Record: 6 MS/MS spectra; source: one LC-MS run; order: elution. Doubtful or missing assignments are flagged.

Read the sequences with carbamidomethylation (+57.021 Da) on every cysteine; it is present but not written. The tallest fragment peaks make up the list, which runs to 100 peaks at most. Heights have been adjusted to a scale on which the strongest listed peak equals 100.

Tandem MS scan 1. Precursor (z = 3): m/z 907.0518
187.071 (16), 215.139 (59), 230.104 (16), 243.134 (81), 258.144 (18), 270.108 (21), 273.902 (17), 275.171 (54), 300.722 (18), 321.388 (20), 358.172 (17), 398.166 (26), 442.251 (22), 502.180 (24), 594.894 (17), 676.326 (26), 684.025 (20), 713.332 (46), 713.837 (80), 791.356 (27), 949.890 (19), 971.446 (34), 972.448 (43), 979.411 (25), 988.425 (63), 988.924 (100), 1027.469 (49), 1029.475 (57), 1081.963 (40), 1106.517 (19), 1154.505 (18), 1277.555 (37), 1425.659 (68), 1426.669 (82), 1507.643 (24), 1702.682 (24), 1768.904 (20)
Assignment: IEAEDGEPGDQATEGDADKDTNADQK
Confidence in the match: 90%
Other candidates: none close
Mods: none | Chemical formula: C107H167N31O52 | Protein match: Heterogeneous nuclear ribonucleoprotein U (HNRNPU, A0A671WKQ2) | Protein positions: 141-166 | Measured neutral mass: 2718.134 Da
Fragment assignments:
a2	215.139
b2	243.134
y2-NH3	258.144
PGD internal	270.108
y2	275.171
PGDQ internal	398.166
y6	676.326
y7	791.356
y19-H2O^2	979.411
y19^2	988.425
y19^2 isotope	988.924
y12	1277.555
y14	1507.643

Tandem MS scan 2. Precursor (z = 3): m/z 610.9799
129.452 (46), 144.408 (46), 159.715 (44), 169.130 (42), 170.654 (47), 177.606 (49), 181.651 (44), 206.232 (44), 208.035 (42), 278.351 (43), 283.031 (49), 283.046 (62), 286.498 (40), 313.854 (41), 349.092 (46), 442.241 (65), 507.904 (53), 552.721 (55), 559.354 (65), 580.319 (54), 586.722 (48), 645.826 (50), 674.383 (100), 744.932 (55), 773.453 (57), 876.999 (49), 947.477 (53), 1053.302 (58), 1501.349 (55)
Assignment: GGSRGQESEGLVDASIIR
Confidence in the match: 60%
Other candidates: another sequence or form (40%)
Measured neutral mass: 1829.918 Da
Fragment assignments:
y5	559.354
y11^2	580.319
y6	674.383
y7	773.453

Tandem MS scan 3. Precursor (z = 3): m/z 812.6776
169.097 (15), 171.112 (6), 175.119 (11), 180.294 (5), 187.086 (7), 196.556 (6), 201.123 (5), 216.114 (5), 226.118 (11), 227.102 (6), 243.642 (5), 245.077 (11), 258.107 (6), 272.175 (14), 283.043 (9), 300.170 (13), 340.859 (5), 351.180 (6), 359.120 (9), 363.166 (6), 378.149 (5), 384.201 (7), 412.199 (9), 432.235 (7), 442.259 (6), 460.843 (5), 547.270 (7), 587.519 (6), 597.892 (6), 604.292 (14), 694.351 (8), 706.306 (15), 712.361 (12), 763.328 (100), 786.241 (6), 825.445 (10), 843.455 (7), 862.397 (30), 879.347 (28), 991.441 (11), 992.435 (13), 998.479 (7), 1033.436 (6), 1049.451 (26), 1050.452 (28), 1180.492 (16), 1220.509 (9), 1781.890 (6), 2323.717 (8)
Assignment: LWSSEDYSTFNDEVGGGCWAR
Confidence in the match: 90%
Other candidates: none close
Mods: only the fixed ones | Chemical formula: C106H146N28O37S | Protein match: Galactocerebrosidase (GALC, A0A671XEL4) | Protein positions: 271-291 | Measured neutral mass: 2435.011 Da
Fragment assignments:
y1	175.119
a2	272.175
b2	300.170
NDE internal	359.120
TFN internal	363.166
y3	432.235
y6	706.306
y7	763.328
y8	862.397
y9	991.441
y11	1220.509

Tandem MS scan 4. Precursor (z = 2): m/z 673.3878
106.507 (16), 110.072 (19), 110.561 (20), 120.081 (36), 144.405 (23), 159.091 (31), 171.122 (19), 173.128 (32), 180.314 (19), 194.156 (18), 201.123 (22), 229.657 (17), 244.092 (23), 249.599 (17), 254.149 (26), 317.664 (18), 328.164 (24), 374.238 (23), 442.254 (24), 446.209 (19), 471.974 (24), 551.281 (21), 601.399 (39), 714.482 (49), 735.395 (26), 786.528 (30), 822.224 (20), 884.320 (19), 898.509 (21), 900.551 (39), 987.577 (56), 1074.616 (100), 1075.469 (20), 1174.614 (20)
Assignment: ASISSDALSLLIR
Confidence in the match: 90%
Other candidates: none close
Mods: none | Chemical formula: C58H104N16O20 | Protein match: endopeptidase La (LONP1, A0A671UXJ5) | Protein positions: 748-760 | Measured neutral mass: 1344.761 Da
Fragment assignments:
b3-H2O	254.149
y5	601.399
y6	714.482
y8	900.551
y9	987.577
y10	1074.616

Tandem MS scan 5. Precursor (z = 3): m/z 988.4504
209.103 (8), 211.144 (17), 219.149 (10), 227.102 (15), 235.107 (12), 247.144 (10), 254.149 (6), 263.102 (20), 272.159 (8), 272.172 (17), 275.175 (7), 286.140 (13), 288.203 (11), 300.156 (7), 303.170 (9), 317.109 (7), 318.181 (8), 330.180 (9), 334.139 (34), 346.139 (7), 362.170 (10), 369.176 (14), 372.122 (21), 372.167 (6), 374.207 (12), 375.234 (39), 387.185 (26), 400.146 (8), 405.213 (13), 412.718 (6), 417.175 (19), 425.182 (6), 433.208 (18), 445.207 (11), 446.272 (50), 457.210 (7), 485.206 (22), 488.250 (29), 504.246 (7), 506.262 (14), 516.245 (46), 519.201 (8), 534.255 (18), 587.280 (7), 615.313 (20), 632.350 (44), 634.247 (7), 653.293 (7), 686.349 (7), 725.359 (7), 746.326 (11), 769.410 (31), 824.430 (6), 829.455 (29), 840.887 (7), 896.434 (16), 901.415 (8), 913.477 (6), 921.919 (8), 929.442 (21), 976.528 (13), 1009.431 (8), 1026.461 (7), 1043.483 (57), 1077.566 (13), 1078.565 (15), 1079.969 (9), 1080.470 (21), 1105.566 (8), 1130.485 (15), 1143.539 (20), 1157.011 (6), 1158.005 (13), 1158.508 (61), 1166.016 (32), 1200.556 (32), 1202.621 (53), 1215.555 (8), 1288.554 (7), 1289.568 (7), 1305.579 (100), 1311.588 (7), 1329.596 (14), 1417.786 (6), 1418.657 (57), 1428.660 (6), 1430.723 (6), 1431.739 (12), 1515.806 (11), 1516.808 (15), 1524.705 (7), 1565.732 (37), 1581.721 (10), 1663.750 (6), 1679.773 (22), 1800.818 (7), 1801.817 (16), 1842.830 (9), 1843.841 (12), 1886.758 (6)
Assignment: TVADFVATGGSDYNFLFDNCHWASIR
Confidence in the match: 99%
Other candidates: none close
Mods: only the fixed ones | Chemical formula: C133H187N35O41S | Measured neutral mass: 2962.329 Da
Fragment assignments:
FV-CO internal	219.149
DF-CO internal	235.107
FV internal	247.144
b3-H2O	254.149
DF internal	263.102
b3	272.159
VAD internal	286.140
y2	288.203
GGSD internal	317.109
FVA internal	318.181
ADF internal	334.139
DFV internal	362.170
b4-H2O	369.176
y3	375.234
b4	387.185
YNF internal	425.182
VADF internal	433.208
y4	446.272
a5	506.262
b5-H2O	516.245
b5	534.255
b6-H2O	615.313
y5	632.350
y10^2	653.293
b7-H2O	686.349
y6	769.410
y14^2	921.919
y7	929.442
y8-NH3	1026.461
y8	1043.483
y18^2	1079.969
y18^2 isotope	1080.470
y20-H2O^2	1157.011
y9	1158.508
y20^2	1166.016
y21^2	1215.555
y10-NH3	1288.554
y10-NH3 isotope	1289.568
y10	1305.579
y11	1418.657
y12	1565.732
y13	1679.773
y14	1842.830
y14 isotope	1843.841

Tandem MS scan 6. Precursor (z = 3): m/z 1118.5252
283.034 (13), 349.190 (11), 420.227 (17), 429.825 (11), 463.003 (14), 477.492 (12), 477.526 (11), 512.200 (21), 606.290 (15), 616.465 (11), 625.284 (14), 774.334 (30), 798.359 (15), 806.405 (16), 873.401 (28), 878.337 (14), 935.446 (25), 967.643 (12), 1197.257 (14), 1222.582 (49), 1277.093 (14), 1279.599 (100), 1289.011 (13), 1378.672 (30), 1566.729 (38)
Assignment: EAVDDIMVTLNEAASEVGMVGGMVESIADAMAK
Confidence in the match: 90%
Other candidates: none close
Mods: none | Chemical formula: C139H233N35O52S4 | Protein match: Talin 2a (TLN2, A0A671WEH4) | Protein positions: 1807-1839 | Measured neutral mass: 3352.554 Da
Fragment assignments:
y3	349.190
y4	420.227
b5-H2O	512.200
y6	606.290
b6-H2O	625.284
b7	774.334
y8	806.405
b8	873.401
y9	935.446
y12	1222.582
y13	1279.599
y14	1378.672
y16	1566.729

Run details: Biological source: Sparus aurata. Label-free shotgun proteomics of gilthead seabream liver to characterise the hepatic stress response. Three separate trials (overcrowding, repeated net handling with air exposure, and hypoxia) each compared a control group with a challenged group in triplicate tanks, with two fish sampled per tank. Experimental condition: material: liver; trial: net handling; time: 45 days. Cleavage enzyme: trypsin. The instrument in this experiment was Q Exactive.